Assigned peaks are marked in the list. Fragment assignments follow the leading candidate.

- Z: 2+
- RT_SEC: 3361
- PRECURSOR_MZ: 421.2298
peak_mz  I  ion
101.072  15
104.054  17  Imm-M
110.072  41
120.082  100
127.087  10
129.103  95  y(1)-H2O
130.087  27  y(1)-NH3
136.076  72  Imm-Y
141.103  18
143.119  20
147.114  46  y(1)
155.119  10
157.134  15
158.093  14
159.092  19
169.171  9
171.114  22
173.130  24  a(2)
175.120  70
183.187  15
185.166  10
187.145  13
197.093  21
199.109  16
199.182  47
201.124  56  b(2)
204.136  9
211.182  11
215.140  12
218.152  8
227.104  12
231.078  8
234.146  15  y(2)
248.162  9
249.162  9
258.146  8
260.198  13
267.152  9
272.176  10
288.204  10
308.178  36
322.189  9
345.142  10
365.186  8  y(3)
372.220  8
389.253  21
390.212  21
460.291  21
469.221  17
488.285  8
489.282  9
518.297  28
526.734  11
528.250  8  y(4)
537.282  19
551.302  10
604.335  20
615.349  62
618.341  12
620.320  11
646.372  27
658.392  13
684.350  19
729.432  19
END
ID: LSIYMSK, good, 95%
Molecular formula: C38H64N8O11S
Monoisotopic mass: 840.4415 Da
Error: +4.2 ppm
Share of listed intensity explained: 27%
Cleavages seen: 5 of 6
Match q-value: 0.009
Observed mass: 840.445 Da

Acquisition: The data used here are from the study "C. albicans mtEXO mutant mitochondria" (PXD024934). The sample analysed here came from Candida albicans. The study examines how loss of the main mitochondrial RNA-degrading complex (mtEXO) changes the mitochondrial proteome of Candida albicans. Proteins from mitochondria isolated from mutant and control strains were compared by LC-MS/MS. Sample details: material: isolated mitochondria; extract: FASP trypsin digest. The digestion used trypsin. How were the spectra acquired? On LTQ Orbitrap Elite, using HCD.